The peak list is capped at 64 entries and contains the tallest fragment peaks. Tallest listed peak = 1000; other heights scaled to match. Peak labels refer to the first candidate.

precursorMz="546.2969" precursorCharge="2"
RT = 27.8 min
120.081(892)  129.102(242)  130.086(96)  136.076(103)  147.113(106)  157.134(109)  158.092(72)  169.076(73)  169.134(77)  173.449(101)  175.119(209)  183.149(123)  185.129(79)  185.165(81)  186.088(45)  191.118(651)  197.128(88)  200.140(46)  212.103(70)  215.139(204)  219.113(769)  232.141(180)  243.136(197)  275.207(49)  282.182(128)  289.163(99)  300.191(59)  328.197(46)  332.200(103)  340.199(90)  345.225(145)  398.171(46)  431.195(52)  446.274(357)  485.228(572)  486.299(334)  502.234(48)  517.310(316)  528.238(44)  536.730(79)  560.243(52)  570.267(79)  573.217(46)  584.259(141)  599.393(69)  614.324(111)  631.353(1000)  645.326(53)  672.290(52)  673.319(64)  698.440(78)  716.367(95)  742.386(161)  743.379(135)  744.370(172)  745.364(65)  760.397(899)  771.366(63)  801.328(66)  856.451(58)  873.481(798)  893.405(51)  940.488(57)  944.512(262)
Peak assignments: 175.119 -> y_1, 232.141 -> y_2, 345.225 -> y_3, 446.274 -> y_4, 517.310 -> y_5, 631.353 -> y_6, 760.397 -> y_7, 873.481 -> y_8, 944.512 -> y_9, 219.113 -> b_2, 332.200 -> b_3, 158.092 -> y_1-NH3, 328.197 -> y_3-NH3, 614.324 -> y_6-NH3, 742.386 -> y_7-H2O, 856.451 -> y_8-NH3, 191.118 -> a_2, 157.134 -> int(AL-CO), 185.129 -> int(AL), 186.088 -> int(NA), 197.128 -> int(TL-H2O), 215.139 -> int(TL), 243.136 -> int(LE), 120.081 -> imm. F
Interpretation: FALENATLGR (confidence 0.99)
Formula: C48H78N14O15 | Calculated mass: 1090.5771 Da | Error: +2.0 ppm | Share of listed intensity explained: 66% | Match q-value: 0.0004 | Protein: Putative iron-sulfur cluster-binding protein (HMPREF0397_1653, D5REL8) | Position in protein: 12-21 | Residues the ladder does not order: none

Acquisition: Material from Fusobacterium nucleatum subsp. nucleatum ATCC 23726 was analysed. Sample conditions: strain: ATCC 23726. The protein sample was treated with trypsin for digestion. MS instrument: Orbitrap Fusion | fragmentation: HCD.